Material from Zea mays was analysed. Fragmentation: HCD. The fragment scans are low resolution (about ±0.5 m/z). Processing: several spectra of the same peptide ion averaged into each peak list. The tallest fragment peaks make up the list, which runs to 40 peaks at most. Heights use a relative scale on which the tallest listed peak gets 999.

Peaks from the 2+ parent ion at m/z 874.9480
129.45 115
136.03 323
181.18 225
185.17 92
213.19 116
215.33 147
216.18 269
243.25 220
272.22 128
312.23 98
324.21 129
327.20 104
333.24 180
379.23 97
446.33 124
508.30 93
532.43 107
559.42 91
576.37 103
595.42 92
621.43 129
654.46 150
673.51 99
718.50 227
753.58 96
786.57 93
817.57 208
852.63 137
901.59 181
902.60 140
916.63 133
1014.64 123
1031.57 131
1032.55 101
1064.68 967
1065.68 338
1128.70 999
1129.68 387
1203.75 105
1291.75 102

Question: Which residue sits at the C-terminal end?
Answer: R (arginine).

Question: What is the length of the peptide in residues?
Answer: Number of residues: 15.

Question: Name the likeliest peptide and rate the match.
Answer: IETNYPDVVSVLM(+15.99)PR
Certainty: 99%
Alternative assignments: none found

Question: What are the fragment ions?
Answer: 136.03 immonium Y; 215.33 a2; 243.25 b2; 272.22 y2; 532.43 y4; 621.43 b5; 718.50 y6 or b6; 817.57 y7; 916.63 y8; 1014.64 y9-NH3 or b9-NH3; 1031.57 b9 or y9; 1128.70 y10; 1129.68 y10 13C; 1291.75 y11

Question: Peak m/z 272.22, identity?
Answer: m/z: 272.22 | Ion: y2 | Description: the last 2 residues (PR), charge 1+